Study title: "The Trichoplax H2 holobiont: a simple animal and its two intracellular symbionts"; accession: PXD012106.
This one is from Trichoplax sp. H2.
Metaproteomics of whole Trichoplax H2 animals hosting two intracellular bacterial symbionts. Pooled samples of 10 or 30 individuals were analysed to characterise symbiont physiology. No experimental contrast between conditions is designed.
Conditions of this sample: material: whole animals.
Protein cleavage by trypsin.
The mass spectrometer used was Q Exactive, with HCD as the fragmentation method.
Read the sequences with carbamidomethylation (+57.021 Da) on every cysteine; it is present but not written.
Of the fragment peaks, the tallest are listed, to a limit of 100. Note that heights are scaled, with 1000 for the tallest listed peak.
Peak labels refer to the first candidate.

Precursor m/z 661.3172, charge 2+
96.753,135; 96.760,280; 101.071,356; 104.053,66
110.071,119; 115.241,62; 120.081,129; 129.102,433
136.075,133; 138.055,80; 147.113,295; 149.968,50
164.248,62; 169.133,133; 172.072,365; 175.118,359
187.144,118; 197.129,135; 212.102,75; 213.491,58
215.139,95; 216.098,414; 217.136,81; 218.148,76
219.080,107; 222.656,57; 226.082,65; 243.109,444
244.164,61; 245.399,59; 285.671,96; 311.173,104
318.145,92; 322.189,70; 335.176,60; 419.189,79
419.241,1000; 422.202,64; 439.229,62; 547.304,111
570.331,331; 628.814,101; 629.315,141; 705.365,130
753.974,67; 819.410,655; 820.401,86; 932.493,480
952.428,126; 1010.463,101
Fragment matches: 419.241 [y3] | 819.410 [y7] | 932.493 [y8] | 243.109 [b3] | 172.072 [b2] | 175.118 [y1] | 101.071 [imm. Q] | 705.365 [y6] | 120.081 [imm. F] | 547.304 [y4] | 219.080 [AM[Oxidation] internal] | 322.189 [y2] | 104.053 [imm. M] | 226.082 [b3-NH3] | 439.229 [b5-CH4SO]
Candidate: GNAM[Oxidation]LNSAQPFR (prob. 99%)
Modified residues: oxidation on M4
Elemental formula: C55H88N18O18S
Monoisotopic mass: 1320.6245 Da
Backbone bonds with an ion: 9 of 11
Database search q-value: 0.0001
Protein: MAM domain-containing protein (TRIADDRAFT_64188, B3S5U0)
Protein positions: 3961-3972
Observed mass: 1320.620 Da
Residues whose order the peaks leave open: G1-N2, S7-A8